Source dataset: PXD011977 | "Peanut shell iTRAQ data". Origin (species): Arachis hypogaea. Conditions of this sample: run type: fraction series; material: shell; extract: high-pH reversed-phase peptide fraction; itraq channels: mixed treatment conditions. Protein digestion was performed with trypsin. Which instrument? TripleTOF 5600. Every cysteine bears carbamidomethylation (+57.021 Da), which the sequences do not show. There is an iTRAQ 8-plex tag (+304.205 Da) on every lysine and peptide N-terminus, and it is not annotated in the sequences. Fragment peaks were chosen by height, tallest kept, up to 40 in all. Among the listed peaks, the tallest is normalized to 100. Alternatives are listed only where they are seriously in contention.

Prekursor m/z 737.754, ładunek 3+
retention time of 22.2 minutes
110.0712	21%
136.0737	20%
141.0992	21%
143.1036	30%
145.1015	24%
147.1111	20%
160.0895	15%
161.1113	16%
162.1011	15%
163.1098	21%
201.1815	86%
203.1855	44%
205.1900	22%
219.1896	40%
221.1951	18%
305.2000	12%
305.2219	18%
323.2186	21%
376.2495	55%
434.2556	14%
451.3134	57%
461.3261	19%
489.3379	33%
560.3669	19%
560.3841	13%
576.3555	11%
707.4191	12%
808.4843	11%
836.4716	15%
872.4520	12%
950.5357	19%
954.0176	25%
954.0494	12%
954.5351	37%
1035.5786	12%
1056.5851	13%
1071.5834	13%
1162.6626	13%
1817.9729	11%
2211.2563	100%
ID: ALAFENVPTRDEIK
Assignment confidence: confident, 99%
Alternative assignments: n/a
Matched intensity: 35% | Bonds covered: 8 of 13 | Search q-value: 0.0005 | Observed mass: 2210.240 Da | Residues whose order the peaks leave open: F4-E5, P8-R10, D11-I13
Matched peaks: 376.2495 [b1+] | 451.3134 [y1+] | 489.3379 [b2+] | 560.3669 [b3+] | 808.4843 [y4+] | 836.4716 [b5+] | 872.4520 [b13-NH3++] | 950.5357 [b6+] | 1162.6626 [y7+] | 1817.9729 [y13-H2O+] | 2211.2563 [prec+]